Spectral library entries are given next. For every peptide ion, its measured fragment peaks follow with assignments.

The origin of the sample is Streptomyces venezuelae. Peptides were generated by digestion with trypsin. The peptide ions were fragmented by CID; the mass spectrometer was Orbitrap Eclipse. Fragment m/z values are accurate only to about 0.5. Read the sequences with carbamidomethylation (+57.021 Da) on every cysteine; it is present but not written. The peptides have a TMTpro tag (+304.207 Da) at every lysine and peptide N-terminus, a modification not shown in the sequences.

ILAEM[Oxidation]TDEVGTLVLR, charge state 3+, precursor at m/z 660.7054
245.17 4
288.22 27 y2+
346.19 6
387.34 39 y3+
388.31 5 y3+ 13C
418.36 11 b1+
439.81 25 b5++
461.21 4
490.39 27 b6++
493.18 5
500.47 16 y4+
501.49 7
531.43 13 b2+
539.07 13 b7-H2O++
547.99 30 b7++
551.90 7 y10++
601.44 11 y5+
602.45 25 b3+
603.48 40 b8-H2O++
612.49 100 b8++
614.39 5
616.47 11 y11-H2O++
622.37 5
625.54 9 y11++
633.58 17
638.85 10
639.46 5
640.43 28 y6-H2O+
641.51 14 y6-H2O+ 13C
642.59 6
643.46 8
644.54 5
648.96 68
653.10 7
658.47 23 y6+
690.58 13 b10++
704.19 15
723.04 4
731.62 21 b4+
732.52 9 b4+ 13C
739.62 6 y7-H2O+
741.15 26 b11++
757.51 23 y7+
758.55 12 y7+ 13C
765.67 4
779.70 6
788.72 72 b12-H2O++
789.74 7
797.71 22 b12++
806.45 4
837.96 5 b13-H2O++
838.61 7
847.18 75 b13++
848.04 10
878.57 17 b5+
879.58 6 b5+ 13C
886.61 7 y8+
887.57 6
903.89 39 b14++
979.69 9 b6+
1001.68 7 y9+
1102.70 4 y10+
1223.75 6 b8+
1224.72 6
How sure: 99%

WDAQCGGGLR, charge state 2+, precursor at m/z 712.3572
446.74 2
451.53 1
459.31 2 y5+
463.34 3 a1+
491.34 6 b1+
501.35 2
503.84 2
559.82 1
561.20 2
568.95 1
570.00 1
602.45 2
605.26 3
606.35 41 b2+
607.05 2
612.02 7
618.04 2
619.28 2
641.22 2
646.40 2
655.25 5
657.73 1
664.57 2
665.61 3
666.70 3
671.46 8
677.42 100 b3+
678.47 2 b3+ 13C
681.71 1
683.90 2
690.80 2
701.02 2
703.68 12 p-H2O++
721.55 4
747.32 2 y7+
765.31 4
777.44 2
805.47 4 b4+
808.62 4
818.51 54 y8+
819.47 4 y8+ 13C
867.31 1
879.03 4
928.54 2
933.49 11 y9+
934.20 2
965.62 3 b5+
1079.71 2
1119.63 2 b8-NH3+
1136.55 3 b8+
1138.67 2
1191.53 3
1194.60 6
1245.72 1
1249.69 7 b9+
1250.81 2 b9+ 13C
1251.58 2
1262.67 10
1263.65 24
1264.64 7
1267.67 30
1268.69 33
1269.71 14
1296.75 2
How sure: 99%

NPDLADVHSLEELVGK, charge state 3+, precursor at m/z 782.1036
419.24 3 b1+
451.37 12 y1+
452.35 2 y1+ 13C
461.45 2
507.40 2
508.43 64 y2+
509.43 9 y2+ 13C
583.98 11 b8++
607.51 31 y3+
608.50 9 y3+ 13C
618.57 4
627.58 14 b9++
628.56 2
631.40 5 b3+
632.51 2 b3+ 13C
643.41 2
658.63 5 y9++
664.35 2
674.84 6
675.49 6
684.02 8 b10++
699.23 3
700.54 4
708.09 12 y10++
708.73 3
720.55 11 y4+
721.49 3 y4+ 13C
748.70 21 b11++
749.81 2
765.64 2
766.90 2
770.58 2
801.28 2
813.27 47 b12++
848.73 2
849.62 9 y5+
850.63 3 y5+ 13C
855.71 7
857.55 3 y13++
858.22 3
860.72 2
869.84 95 b13++
905.33 5
909.86 2
910.58 3
919.34 100 b14++
920.53 3
930.54 13 b6+
931.57 5 b6+ 13C
947.79 26 b15++
963.77 2 y15++
978.66 7 y6+
979.65 3 y6+ 13C
1028.69 2
1029.72 7 b7+
1030.63 3 b7+ 13C
1050.37 4
1091.85 6 y7+
1092.87 6
1093.64 2
1095.04 3
1095.81 3
1178.80 6 y8+
1179.76 3 y8+ 13C
How sure: 99%